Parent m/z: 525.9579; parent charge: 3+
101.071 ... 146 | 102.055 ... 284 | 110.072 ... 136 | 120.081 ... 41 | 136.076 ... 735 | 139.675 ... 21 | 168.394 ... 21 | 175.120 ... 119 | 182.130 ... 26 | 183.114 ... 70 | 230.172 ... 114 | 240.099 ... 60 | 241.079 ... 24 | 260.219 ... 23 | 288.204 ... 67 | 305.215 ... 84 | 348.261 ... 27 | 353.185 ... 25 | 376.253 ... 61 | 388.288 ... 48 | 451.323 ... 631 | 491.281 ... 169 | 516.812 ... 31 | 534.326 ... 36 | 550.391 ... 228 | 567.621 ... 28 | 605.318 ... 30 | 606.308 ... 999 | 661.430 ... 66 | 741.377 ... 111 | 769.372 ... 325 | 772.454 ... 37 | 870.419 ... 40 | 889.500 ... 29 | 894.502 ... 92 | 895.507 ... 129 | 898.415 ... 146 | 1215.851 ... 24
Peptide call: (tmtpro)-ADDYEQVK(tmtpro)
Confidence: very high
Modified residues: a TMTpro tag on the N-terminus and a TMTpro tag on K8 | Theoretical neutral mass: 1574.8437 Da | Precursor mass error: +5.2 ppm | Share of listed intensity explained: 77% | Taxon: Mus musculus | Precursor neutral mass: 1574.852 Da | Order taken from the database: none
Fragment ions:
  451.323 y1
  550.391 y2
  376.253 b1
  491.281 b2
  606.308 b3
  769.372 b4
  898.415 b5
  661.430 y3-NH3
  348.261 a1
  741.377 a4
  870.419 a5
  101.071 imm. Q
  102.055 imm. E
  136.076 imm. Y
  305.215 cleaved tag

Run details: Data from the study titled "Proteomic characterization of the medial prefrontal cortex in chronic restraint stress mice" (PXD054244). The sample originates from Mus musculus. Recorded for this sample: material: medial prefrontal cortex. Protein cleavage by trypsin. Instrument | Orbitrap Fusion Lumos.